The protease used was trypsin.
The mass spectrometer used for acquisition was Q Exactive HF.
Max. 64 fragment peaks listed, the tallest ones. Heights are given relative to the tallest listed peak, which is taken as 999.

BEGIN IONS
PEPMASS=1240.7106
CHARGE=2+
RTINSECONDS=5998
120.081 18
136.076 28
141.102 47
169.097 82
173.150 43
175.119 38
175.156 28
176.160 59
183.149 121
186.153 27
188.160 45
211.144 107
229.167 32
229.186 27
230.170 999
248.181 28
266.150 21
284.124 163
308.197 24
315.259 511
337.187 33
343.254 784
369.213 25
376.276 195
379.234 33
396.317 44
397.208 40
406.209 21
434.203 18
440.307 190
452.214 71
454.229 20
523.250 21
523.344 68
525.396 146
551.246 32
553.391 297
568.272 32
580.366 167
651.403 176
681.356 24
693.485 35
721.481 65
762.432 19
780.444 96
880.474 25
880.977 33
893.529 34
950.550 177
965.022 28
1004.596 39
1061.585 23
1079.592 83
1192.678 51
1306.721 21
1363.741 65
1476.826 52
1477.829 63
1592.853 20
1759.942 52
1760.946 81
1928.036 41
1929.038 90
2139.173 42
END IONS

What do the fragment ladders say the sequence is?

Taking the precursor at m/z 1240.7106 with its charge of 2+, we get a neutral mass of 2479.407 Da.

y ions read from the C-terminal end; the starting point is water plus a proton (19.018):
y1 376.276: +357.258 = K(+229.16)
y2 523.344: +147.068 = F
y3 580.366: +57.022 = G
y4 651.403: +71.037 = A
y5 780.444: +129.041 = E
y6 893.529: +113.085 = L/I
y7 950.550: +57.021 = G
y8 1079.592: +129.042 = E
y9 1192.678: +113.086 = L/I
y10 1306.721: +114.043 = N
y11 1363.741: +57.020 = G
y12 1476.826: +113.085 = L/I
y? 1759.942: +283.116 = perhaps P + W (order unknown)
y? 1928.036: +168.094 = perhaps A + P (order unknown)
MH+ exceeds the last y ion by 552.38, corresponding to a gap (residues unknown)

b ladder, starting at 1.007 for a proton, read from the N-terminus:
b1 343.254: +342.247 = L/I with the terminal +229.16
b2 440.307: +97.053 = P
b3 553.391: +113.084 = L/I
b5 721.481: +168.090 = perhaps A + P (order unknown)
b? 1004.596: +283.115 = perhaps P + W (order unknown)

From these steps alone: [TMT6plex]-LPL(168.090 Da)(283.115 Da)LGNLEGLEAGFK[TMT6plex]. L is written for L/I.

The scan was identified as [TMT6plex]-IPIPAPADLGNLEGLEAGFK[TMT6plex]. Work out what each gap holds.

PA weighs 168.090, for the gap of 168.090.
PAD weighs 283.117, for the gap of 283.115.
Calculated mass 2479.409 Da; observed 2479.407 Da.

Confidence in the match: 99%
Peak assignments:
  120.081 imm(F)
  141.102 int PA-CO
  169.097 int PA
  183.149 int PI-CO
  211.144 int PI
  230.170 tag ion
  266.150 int PAP
  284.124 int PAD
  308.197 int PIP
  315.259 a1
  337.187 int PAPA
  343.254 b1
  376.276 y1
  379.234 int PIPA
  397.208 int PADL
  440.307 b2
  452.214 int PAPAD
  454.229 int PADLG
  523.344 y2
  525.396 a3
  553.391 b3
  568.272 int PADLGN
  580.366 y3
  651.403 y4
  693.485 a5
  721.481 b5
  762.432 y5-H2O
  780.444 y5
  880.474 y15^2
  880.977 y15^2+i
  893.529 y6
  950.550 y7
  1004.596 b8
  1061.585 y8-H2O
  1079.592 y8
  1192.678 y9
  1306.721 y10
  1363.741 y11
  1476.826 y12
  1477.829 y12+i
  1759.942 y15
  1760.946 y15+i
  1928.036 y17
  1929.038 y17+i